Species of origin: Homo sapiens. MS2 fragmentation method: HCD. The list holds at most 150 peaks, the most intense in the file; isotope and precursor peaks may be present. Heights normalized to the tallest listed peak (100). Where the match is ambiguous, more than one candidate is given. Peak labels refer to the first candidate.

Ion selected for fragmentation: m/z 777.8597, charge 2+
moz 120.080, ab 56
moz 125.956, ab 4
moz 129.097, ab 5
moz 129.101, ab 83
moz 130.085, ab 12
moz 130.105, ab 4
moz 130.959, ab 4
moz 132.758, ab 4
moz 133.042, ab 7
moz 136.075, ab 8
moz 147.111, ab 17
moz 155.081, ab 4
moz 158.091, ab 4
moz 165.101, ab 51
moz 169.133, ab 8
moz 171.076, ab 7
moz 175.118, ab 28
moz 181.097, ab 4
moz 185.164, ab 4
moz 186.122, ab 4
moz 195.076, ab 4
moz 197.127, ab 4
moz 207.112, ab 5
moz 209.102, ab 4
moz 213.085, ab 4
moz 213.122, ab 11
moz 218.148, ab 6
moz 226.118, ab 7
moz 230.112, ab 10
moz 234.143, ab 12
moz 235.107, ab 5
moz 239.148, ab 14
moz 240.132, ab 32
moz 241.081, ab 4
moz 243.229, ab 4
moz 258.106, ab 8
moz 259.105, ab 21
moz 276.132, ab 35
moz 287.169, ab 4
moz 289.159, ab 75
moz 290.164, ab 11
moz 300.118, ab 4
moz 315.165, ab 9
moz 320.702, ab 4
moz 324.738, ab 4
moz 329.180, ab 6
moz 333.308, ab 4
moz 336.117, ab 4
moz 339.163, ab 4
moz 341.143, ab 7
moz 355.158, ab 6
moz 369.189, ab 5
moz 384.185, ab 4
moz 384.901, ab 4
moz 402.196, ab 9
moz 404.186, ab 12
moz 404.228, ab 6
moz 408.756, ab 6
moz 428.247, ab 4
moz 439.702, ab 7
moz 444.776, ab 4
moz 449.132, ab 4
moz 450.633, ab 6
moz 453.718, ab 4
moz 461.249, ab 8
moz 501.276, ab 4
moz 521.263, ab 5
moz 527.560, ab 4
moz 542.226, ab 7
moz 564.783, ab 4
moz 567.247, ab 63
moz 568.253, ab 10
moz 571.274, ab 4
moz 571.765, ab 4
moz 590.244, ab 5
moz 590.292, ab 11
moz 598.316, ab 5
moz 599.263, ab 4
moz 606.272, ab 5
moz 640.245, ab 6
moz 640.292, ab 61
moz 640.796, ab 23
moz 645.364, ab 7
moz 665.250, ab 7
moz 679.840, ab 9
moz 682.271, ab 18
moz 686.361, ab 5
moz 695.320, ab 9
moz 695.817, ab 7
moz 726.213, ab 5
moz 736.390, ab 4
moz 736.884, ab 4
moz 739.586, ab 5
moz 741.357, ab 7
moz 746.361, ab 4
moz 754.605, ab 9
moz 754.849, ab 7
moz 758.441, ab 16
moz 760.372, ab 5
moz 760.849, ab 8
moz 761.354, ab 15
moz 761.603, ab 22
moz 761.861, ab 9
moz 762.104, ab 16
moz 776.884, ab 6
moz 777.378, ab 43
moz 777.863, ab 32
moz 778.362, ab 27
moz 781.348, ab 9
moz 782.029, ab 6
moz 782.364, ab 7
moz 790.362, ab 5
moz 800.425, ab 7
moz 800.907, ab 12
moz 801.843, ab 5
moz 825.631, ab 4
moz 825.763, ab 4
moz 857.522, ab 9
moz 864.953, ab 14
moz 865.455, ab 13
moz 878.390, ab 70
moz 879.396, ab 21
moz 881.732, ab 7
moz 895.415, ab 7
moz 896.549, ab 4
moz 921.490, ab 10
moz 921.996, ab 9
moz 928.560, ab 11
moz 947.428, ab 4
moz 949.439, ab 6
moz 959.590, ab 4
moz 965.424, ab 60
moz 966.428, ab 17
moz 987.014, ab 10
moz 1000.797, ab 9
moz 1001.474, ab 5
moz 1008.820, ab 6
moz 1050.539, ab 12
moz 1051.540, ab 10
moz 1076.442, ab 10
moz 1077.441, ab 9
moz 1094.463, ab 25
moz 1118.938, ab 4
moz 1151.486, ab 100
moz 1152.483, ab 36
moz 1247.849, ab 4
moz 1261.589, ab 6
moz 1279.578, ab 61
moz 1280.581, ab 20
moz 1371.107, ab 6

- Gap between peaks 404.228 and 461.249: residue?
  The gap comes to 57.021. The residue that fits is glycine (G), residue mass 57.021.

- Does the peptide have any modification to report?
  No reportable modification.

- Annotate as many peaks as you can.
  {"1151.486": "y11", "289.159": "y3", "878.390": "y8", "567.247": "y5", "640.292": "y12++", "1279.578": "y12", "965.424": "y9", "120.080": "immonium F", "1152.483": "y11 M+1", "276.132": "b2", "175.118": "y1", "1094.463": "y10", "640.796": "y12++ M+1", "259.105": "b2-NH3", "879.396": "y8 M+1", "1280.581": "y12 M+1", "682.271": "y6", "966.428": "y9 M+1", "404.186": "y4", "290.164": "y3 M+1", "590.292": "b5", "1076.442": "y10-H2O", "568.253": "y5 M+1", "315.165": "int KGE", "402.196": "int KGES", "695.320": "y13-H2O++", "1077.441": "y10-H2O M+1", "781.348": "y7", "461.249": "b4", "169.133": "int PV-CO", "136.075": "immonium Y", "695.817": "y13-H2O++ M+1", "665.250": "y6-NH3", "439.702": "y8++", "404.228": "b3", "590.244": "int PVDYD", "197.127": "int PV", "186.122": "int KG", "158.091": "y1-NH3", "336.117": "int YDG"}

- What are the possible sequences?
  FQKGESPVDYDGGR
Assignment confidence: secure

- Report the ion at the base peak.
  For m/z 1151.486, the assignment is y11: the last 11 residues (GESPVDYDGGR), charge 1+.

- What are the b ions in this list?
  b2, b3, b4 and b5.